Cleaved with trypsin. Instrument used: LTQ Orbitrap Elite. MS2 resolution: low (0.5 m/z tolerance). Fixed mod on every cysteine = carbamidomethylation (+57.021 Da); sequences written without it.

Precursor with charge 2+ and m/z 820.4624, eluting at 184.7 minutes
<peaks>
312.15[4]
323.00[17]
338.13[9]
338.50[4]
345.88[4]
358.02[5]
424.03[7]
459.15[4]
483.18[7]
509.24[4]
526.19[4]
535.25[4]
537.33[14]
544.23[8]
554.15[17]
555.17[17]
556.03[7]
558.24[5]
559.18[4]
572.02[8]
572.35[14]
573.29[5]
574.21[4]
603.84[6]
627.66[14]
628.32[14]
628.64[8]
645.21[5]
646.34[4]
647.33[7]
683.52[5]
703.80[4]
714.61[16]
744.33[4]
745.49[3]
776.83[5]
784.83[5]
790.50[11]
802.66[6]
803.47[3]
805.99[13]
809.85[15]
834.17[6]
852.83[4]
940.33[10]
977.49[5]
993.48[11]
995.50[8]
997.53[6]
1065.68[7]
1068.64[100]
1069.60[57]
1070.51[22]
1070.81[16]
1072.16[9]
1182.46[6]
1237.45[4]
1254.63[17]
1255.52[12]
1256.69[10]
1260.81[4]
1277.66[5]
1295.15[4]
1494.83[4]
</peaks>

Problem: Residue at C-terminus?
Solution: K = lysine.

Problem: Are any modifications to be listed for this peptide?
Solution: No modifications to list.

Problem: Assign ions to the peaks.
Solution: 459.15 [y4], 558.24 [y5 +V], 645.21 [y6 +S], 744.33 [y7 +V], 1068.64 [y10 +PQV], 1254.63 [y11 +W], 572.35 [b5], 995.50 [b9], 554.15 [b5-H2O], 555.17 [b5-NH3], 977.49 [b9-H2O], 1277.66 [b12-NH3], 544.23 [a5], 628.32 [y6-NH3 or y11^2], 556.03 [b5-NH3 isotope], 573.29 [b5 isotope], 1069.60 [y10 isotope], 1255.52 [y11 isotope]

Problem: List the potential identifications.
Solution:
  GNTLWPQVVSVLQAK (0.99)

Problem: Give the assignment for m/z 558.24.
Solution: Ion: y5. m/z: 558.24. Corresponds to the last 5 residues (VLQAK), charge 1+.

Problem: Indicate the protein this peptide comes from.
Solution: Outer membrane protein assembly factor BamC (bamC, P0A903), residues 113 to 127.

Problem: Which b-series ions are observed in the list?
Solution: b5 and b9.

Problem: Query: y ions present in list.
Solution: y4, y5, y6, y7, y10 and y11.